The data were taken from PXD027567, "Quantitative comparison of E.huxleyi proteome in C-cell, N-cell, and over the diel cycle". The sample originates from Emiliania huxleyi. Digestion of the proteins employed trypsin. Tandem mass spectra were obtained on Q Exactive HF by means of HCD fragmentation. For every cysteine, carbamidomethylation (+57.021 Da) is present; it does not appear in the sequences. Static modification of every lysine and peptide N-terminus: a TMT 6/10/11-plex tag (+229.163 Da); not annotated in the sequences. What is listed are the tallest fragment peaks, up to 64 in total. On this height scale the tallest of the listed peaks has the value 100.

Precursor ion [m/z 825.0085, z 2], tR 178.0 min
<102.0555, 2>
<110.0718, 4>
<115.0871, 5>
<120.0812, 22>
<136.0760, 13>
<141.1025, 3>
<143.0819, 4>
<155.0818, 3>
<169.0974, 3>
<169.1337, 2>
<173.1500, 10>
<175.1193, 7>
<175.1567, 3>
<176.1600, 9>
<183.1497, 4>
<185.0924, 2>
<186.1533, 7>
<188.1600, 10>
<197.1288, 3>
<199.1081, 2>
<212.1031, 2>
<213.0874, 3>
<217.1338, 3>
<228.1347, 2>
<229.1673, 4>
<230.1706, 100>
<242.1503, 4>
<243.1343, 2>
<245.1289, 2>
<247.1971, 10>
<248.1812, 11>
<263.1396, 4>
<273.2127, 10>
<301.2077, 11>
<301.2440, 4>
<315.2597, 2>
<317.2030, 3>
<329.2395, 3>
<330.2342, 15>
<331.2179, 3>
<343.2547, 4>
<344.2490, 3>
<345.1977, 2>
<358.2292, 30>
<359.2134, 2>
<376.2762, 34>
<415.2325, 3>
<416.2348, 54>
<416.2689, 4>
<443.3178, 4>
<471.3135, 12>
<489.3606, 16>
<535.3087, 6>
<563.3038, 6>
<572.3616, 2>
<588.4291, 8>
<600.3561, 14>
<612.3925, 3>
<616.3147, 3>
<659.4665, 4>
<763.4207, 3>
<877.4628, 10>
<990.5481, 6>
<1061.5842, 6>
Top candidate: QLEYNLAVLK, probability 99%
Molecular formula: C71[13C]8H131N15[15N]2O20
Protein's organism: Emiliania huxleyi
Observed mass: 1648.002 Da
Residues whose order the peaks leave open: none
Matched peaks: whole tag (230.1706); y1+ (376.2762); b1+ (358.2292); y2+ (489.3606); a1+ (330.2342); b3+ (600.3561); imm. Y (136.0760); b2+ (471.3135); b5+ (877.4628); y3+ (588.4291); b6+ (990.5481); b7+ (1061.5842); y4+ (659.4665); a2+ (443.3178); b4+ (763.4207); imm. E (102.0555); a3+ (572.3616)